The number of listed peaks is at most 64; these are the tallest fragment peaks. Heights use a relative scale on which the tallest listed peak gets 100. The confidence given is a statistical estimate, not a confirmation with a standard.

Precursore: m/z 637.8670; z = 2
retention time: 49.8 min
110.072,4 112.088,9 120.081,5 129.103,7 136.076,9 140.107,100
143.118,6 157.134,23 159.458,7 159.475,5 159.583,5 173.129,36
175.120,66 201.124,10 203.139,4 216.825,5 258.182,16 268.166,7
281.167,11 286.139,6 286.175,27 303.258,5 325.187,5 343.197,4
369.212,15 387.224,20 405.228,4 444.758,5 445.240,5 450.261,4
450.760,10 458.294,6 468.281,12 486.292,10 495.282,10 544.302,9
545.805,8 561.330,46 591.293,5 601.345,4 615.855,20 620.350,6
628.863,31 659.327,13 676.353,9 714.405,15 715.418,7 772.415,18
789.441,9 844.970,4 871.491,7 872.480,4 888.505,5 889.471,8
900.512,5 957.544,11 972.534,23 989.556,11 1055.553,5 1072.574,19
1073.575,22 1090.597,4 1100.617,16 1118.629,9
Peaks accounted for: y1+ (175.120) | y4+ (561.330) | y5+ (676.353) | y6+ (789.441) | y7+ (888.505) | y7++ (444.758) | y8+ (989.556) | y8++ (495.282) | y9+ (1090.597) | y9++ (545.805) | b2+ (286.175) | b3+ (387.224) | b4+ (486.292) | b6+ (714.405) | b9+ (1100.617) | y4-NH3+ (544.302) | y5-NH3+ (659.327) | y6-NH3+ (772.415) | y7-NH3+ (871.491) | y8-NH3+ (972.534) | y9-NH3+ (1073.575) | b2-H2O+ (268.166) | b3-H2O+ (369.212) | b4-H2O+ (468.281) | a1+ (157.134) | a2+ (258.182) | a4+ (458.294) | p-H2O++ (628.863) | TV-CO internal (173.129) | TV internal (201.124) | imm(R-NH3) (112.088)
Proposed sequence: (+56.03)-KTTVLDVMRR, low, 45%; K(+56.03)TTVLDVMRR, low, 45%
Observed mass: 1273.719 Da

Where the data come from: Taxonomy: Homo sapiens. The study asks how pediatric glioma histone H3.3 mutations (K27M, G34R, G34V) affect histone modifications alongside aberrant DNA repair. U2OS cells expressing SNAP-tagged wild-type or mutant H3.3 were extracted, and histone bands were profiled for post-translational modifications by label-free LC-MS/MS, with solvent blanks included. The sample: strain: U2OS; material: cells (histone gel bands from total extract). Digestion enzyme: trypsin. Fragment spectra were generated by HCD and measured on Q Exactive HF.